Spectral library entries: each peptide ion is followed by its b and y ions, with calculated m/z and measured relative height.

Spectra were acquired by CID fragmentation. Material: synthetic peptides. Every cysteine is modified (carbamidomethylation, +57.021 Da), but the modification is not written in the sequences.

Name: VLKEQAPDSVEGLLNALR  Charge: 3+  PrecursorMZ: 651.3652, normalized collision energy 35
213.160 [6] [b2]
237.145 [1] [y4(2+)]
288.203 [14] [y2]
293.687 [1] [y5(2+)]
335.200 [1] [b6(2+)]
341.255 [3] [b3]
350.229 [1] [y6(2+)]
359.240 [16] [y3]
378.740 [3] [y7(2+)]
383.727 [1] [b7(2+)]
441.240 [3] [b8(2+)]
443.261 [11] [y8(2+)]
470.297 [6] [b4]
473.283 [92] [y4]
484.756 [6] [b9(2+)]
492.795 [5] [y9(2+)]
534.290 [21] [b10(2+)]
536.311 [4] [y10(2+)]
586.367 [100] [y5]
598.356 [50] [b5]
598.812 [50] [b11(2+)]
627.322 [26] [b12(2+)]
642.351 [53] [y12(2+)]
669.393 [58] [b6]
677.870 [23] [y13(2+)]
683.864 [43] [b13(2+)]
699.451 [25] [y6]
740.406 [52] [b14(2+)]
741.899 [15] [y14(2+)]
756.473 [91] [y7]
766.446 [1] [b7]
797.428 [18] [b15(2+)]
806.420 [4] [y15(2+)]
832.946 [21] [b16(2+)]
870.468 [29] [y16(2+)]
881.473 [11] [b8]
885.515 [60] [y8]
889.488 [57] [b17(2+)]
927.010 [2] [y17(2+)]
968.505 [8] [b9]
984.584 [5] [y9]
1067.573 [14] [b10]
1071.616 [2] [y10]
1186.643 [1] [y11]
1196.616 [3] [b11]
1253.637 [2] [b12]
1283.695 [1] [y12]
1354.733 [1] [y13]
1366.721 [1] [b13]
1479.805 [1] [b14]

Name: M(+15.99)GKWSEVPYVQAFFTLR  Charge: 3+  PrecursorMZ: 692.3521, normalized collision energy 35
205.064 [1] [b2]
260.123 [1] [b4(2+)]
288.203 [4] [y2]
333.159 [1] [b3]
342.197 [1] [y5(2+)]
368.160 [1] [b6(2+)]
389.251 [11] [y3]
417.694 [5] [b7(2+)]
441.745 [4] [y7(2+)]
466.221 [6] [b8(2+)]
491.279 [6] [y8(2+)]
519.238 [1] [b4]
536.319 [23] [y4]
547.752 [14] [b9(2+)]
597.287 [38] [b10(2+)]
606.270 [3] [b5]
621.338 [100] [y10(2+)]
661.316 [29] [b11(2+)]
670.872 [5] [y11(2+)]
683.388 [41] [y5]
696.834 [1] [b12(2+)]
735.313 [10] [b6]
735.393 [10] [y12(2+)]
754.425 [27] [y6]
770.369 [20] [b13(2+)]
778.909 [1] [y13(2+)]
834.381 [57] [b7]
843.903 [13] [b14(2+)]
871.949 [1] [y14(2+)]
882.483 [33] [y7]
894.427 [11] [b15(2+)]
931.434 [1] [b8]
964.507 [1] [y16(2+)]
981.552 [7] [y8]
1094.498 [7] [b9]
1144.615 [2] [y9]
1193.566 [5] [b10]
1241.668 [5] [y10]
1321.625 [1] [b11]
1340.736 [1] [y11]
1392.662 [1] [b12]

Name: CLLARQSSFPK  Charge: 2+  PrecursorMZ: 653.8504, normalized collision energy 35
244.166 [29] [y2]
274.122 [5] [b2]
307.676 [1] [b5(2+)]
347.182 [1] [y6(2+)]
371.705 [1] [b6(2+)]
387.206 [6] [b3]
391.234 [6] [y3]
415.221 [1] [b7(2+)]
425.233 [1] [y7(2+)]
458.243 [1] [b4]
478.266 [6] [y4]
517.293 [6] [y9(2+)]
532.271 [1] [b9(2+)]
565.298 [4] [y5]
573.835 [3] [y10(2+)]
580.798 [2] [b10(2+)]
614.344 [7] [b5]
693.357 [2] [y6]
742.403 [3] [b6]
829.435 [5] [b7]
849.458 [7] [y7]
916.467 [15] [b8]
920.495 [10] [y8]
1033.579 [12] [y9]
1063.535 [100] [b9]
1146.663 [1] [y10]
1160.588 [2] [b10]

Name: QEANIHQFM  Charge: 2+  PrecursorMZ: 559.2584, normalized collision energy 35
258.108 [23] [b2]
297.127 [36] [y2]
329.146 [12] [b3]
338.168 [4] [y5(2+)]
347.169 [4] [b6(2+)]
395.189 [12] [y6(2+)]
411.199 [16] [b7(2+)]
425.185 [23] [y3]
430.708 [28] [y7(2+)]
443.188 [8] [b4]
484.733 [100] [b8(2+)]
495.229 [45] [y8(2+)]
556.273 [1] [b5]
562.244 [5] [y4]
675.328 [48] [y5]
693.331 [12] [b6]
789.371 [31] [y6]
821.390 [25] [b7]
860.408 [41] [y7]
968.458 [28] [b8]
989.451 [4] [y8]

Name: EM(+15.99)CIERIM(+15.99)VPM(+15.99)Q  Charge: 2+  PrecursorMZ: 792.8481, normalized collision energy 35
277.085 [1] [b2]
294.112 [3] [y2]
391.165 [80] [y3]
418.175 [1] [b6(2+)]
437.116 [1] [b3]
490.233 [9] [y4]
518.252 [1] [y8(2+)]
548.235 [1] [b8(2+)]
550.200 [1] [b4]
574.794 [1] [y9(2+)]
597.769 [1] [b9(2+)]
637.268 [5] [y5]
646.296 [1] [b10(2+)]
654.809 [1] [y10(2+)]
679.243 [1] [b5]
719.813 [9] [b11(2+)]
750.352 [2] [y6]
835.344 [2] [b6]
906.454 [3] [y7]
948.428 [7] [b7]
1035.496 [3] [y8]
1095.463 [10] [b8]
1148.580 [1] [y9]
1194.532 [100] [b9]
1291.584 [1] [b10]
1308.611 [1] [y10]
1438.620 [1] [b11]

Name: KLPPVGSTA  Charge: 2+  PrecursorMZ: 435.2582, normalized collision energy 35
191.103 [4] [y2]
242.186 [44] [b2]
268.184 [1] [b5(2+)]
278.135 [1] [y3]
296.694 [1] [b6(2+)]
335.156 [2] [y4]
339.239 [6] [b3]
340.211 [1] [b7(2+)]
390.734 [9] [b8(2+)]
531.277 [14] [y6]
535.360 [10] [b5]
592.382 [4] [b6]
628.330 [100] [y7]
679.414 [7] [b7]
741.414 [1] [y8]
780.461 [5] [b8]

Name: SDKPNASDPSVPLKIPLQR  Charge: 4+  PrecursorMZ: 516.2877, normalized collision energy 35
152.092 [1] [y2(2+)]
175.119 [2] [y1]
203.066 [4] [b2]
252.169 [1] [y6(3+)]
257.161 [2] [y4(2+)]
289.864 [1] [y7(3+)]
303.178 [1] [y2]
307.151 [2] [b6(2+)]
313.703 [2] [y5(2+)]
322.215 [7] [y8(3+)]
331.161 [1] [b3]
350.667 [9] [b7(2+)]
355.238 [1] [y9(3+)]
384.248 [1] [y10(3+)]
408.180 [28] [b8(2+)]
416.262 [2] [y3]
416.599 [76] [y11(3+)]
428.214 [1] [b4]
434.292 [1] [y7(2+)]
454.942 [10] [y12(3+)]
456.707 [2] [b9(2+)]
479.584 [1] [b14(3+)]
482.819 [42] [y8(2+)]
483.952 [8] [y13(3+)]
500.223 [1] [b10(2+)]
507.631 [22] [y14(3+)]
513.314 [1] [y4]
532.353 [7] [y9(2+)]
542.257 [3] [b5]
545.646 [1] [y15(3+)]
549.630 [3] [b16(3+)]
549.757 [3] [b11(2+)]
575.869 [6] [y10(2+)]
577.997 [2] [y16(3+)]
587.324 [1] [b17(3+)]
598.283 [1] [b12(2+)]
613.294 [11] [b6]
620.695 [10] [y17(3+)]
624.395 [100] [y11(2+)]
659.037 [3] [y18(3+)]
681.909 [35] [y12(2+)]
700.326 [4] [b7]
718.873 [2] [b14(2+)]
725.425 [7] [y13(2+)]
754.493 [1] [y6]
760.943 [1] [y14(2+)]
775.415 [1] [b15(2+)]
815.353 [15] [b8]
817.965 [1] [y15(2+)]
866.491 [1] [y16(2+)]
867.577 [1] [y7]
944.512 [1] [b18(2+)]
964.630 [1] [y8]
999.438 [1] [b10]
1063.699 [1] [y9]
1098.506 [1] [b11]
1308.643 [1] [b13]

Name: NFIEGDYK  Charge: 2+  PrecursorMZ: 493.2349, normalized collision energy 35
147.113 [1] [y1]
262.119 [30] [b2]
310.176 [11] [y2]
362.679 [1] [y6(2+)]
375.203 [23] [b3]
425.203 [1] [y3]
436.213 [5] [y7(2+)]
482.225 [11] [y4]
504.245 [2] [b4]
561.267 [1] [b5]
611.267 [40] [y5]
676.294 [7] [b6]
724.351 [100] [y6]
839.357 [1] [b7]
871.420 [1] [y7]

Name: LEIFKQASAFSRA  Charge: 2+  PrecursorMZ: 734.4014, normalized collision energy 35
243.134 [14] [b2]
246.156 [1] [y2]
333.188 [4] [y3]
356.218 [11] [b3]
380.224 [1] [b6(2+)]
419.214 [1] [y8(2+)]
459.258 [1] [b8(2+)]
480.257 [10] [y4]
483.262 [11] [y9(2+)]
503.286 [6] [b4]
551.294 [12] [y5]
556.796 [19] [y10(2+)]
613.338 [45] [y11(2+)]
631.381 [4] [b5]
638.326 [33] [y6]
677.859 [6] [y12(2+)]
689.878 [14] [b12(2+)]
709.363 [53] [y7]
759.440 [13] [b6]
830.477 [9] [b7]
837.421 [100] [y8]
917.509 [4] [b8]
965.516 [37] [y9]
988.546 [4] [b9]
1112.585 [22] [y10]
1135.615 [3] [b10]
1222.647 [1] [b11]
1225.669 [5] [y11]
1354.711 [1] [y12]

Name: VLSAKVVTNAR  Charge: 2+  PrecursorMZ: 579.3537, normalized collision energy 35
175.119 [2] [y1]
213.160 [9] [b2]
246.156 [1] [y2]
250.166 [1] [b5(2+)]
280.661 [1] [y5(2+)]
299.700 [1] [b6(2+)]
300.192 [7] [b3]
330.195 [1] [y6(2+)]
349.234 [1] [b7(2+)]
360.199 [6] [y3]
371.229 [7] [b4]
394.243 [12] [y7(2+)]
429.761 [12] [y8(2+)]
461.247 [25] [y4]
473.277 [80] [y9(2+)]
492.298 [1] [b10(2+)]
499.324 [14] [b5]
529.819 [14] [y10(2+)]
560.315 [68] [y5]
598.392 [22] [b6]
659.383 [100] [y6]
697.461 [13] [b7]
787.478 [33] [y7]
798.508 [3] [b8]
858.516 [9] [y8]
912.551 [1] [b9]
945.548 [36] [y9]
983.588 [1] [b10]
1058.632 [1] [y10]